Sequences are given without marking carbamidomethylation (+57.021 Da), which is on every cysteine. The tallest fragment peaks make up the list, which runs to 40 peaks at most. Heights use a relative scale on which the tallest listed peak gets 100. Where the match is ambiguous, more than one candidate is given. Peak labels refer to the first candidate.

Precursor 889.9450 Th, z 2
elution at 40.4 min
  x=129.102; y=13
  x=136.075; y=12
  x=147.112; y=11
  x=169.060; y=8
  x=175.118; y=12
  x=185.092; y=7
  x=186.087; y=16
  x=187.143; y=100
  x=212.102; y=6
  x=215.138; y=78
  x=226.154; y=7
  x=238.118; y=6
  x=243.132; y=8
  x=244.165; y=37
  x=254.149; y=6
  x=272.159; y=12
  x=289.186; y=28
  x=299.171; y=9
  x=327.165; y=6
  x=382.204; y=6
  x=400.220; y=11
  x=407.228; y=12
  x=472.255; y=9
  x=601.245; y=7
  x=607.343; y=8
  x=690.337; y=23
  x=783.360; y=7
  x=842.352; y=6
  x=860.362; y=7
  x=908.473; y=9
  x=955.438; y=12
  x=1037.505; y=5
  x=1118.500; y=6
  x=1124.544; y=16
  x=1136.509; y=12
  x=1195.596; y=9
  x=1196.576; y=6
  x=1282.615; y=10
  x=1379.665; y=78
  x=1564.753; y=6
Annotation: 147.11 -> y1; 244.17 -> y2; 407.23 -> y3; 607.34 -> y5; 908.47 -> y8; 1037.51 -> y9; 1124.54 -> y10; 1282.62 -> y12; 1379.67 -> y13; 690.34 -> y13^2+; 1564.75 -> y15; 215.14 -> b2; 272.16 -> b3; 400.22 -> b4; 129.10 -> y1-H2O; 226.15 -> y2-H2O; 254.15 -> b3-H2O; 382.20 -> b4-H2O; 187.14 -> a2; 185.09 -> int. PS; 186.09 -> int. GQ; 299.17 -> int. LGQ; 601.25 -> int. PSASEE; 136.08 -> Imm-Y
ID: TLGQPSASEETASLYPK
How sure: near certain, 99%
Chemical formula: C77H123N19O29; Mass error: +1.1 ppm; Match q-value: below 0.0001; Species: Phaeodactylum tricornutum; Precursor neutral mass: 1777.875 Da

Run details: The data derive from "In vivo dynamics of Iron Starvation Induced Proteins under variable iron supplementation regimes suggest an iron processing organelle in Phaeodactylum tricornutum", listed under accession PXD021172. The sample is from Phaeodactylum tricornutum. Sample details: material: cells. Peptides were generated by digestion with trypsin. These spectra were measured on Q Exactive Plus.